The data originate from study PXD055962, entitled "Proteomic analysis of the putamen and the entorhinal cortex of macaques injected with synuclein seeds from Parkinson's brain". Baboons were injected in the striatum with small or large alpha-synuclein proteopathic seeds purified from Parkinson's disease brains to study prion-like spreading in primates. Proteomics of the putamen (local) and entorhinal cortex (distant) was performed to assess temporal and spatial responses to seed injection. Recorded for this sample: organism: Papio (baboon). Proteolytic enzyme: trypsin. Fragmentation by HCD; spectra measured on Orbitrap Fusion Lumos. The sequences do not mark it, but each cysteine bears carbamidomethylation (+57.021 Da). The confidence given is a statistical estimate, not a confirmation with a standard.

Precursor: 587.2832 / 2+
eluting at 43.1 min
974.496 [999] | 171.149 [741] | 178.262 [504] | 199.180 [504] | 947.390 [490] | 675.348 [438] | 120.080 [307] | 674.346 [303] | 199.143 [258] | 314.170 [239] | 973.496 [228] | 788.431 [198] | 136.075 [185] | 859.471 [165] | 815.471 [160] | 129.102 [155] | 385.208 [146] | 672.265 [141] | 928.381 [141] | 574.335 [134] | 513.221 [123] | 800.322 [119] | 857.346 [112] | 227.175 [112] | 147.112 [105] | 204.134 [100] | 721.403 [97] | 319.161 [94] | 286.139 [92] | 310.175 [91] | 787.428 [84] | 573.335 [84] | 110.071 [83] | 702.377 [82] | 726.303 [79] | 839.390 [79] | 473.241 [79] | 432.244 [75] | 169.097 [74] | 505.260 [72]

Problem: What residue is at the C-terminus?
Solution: Lysine, K.

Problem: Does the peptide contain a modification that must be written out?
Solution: None.

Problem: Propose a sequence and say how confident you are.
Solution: LIFQSCDYK
Estimated probability: 0.99

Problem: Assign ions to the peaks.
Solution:
120.080 → imm(F)
129.102 → y1-H2O
136.075 → imm(Y)
147.112 → y1
199.180 → a2
227.175 → b2
310.175 → y2
672.265 → y5
800.322 → y6
947.390 → y7
Probable co-eluting peptide: VVDALGNAIDGK, 2+, precursor 586.32. Ions: b2 199.143, y2 204.134, b3 314.170, y3 319.161, b4 385.208, y4 432.244, y7 674.346, y8 787.428, y10 973.496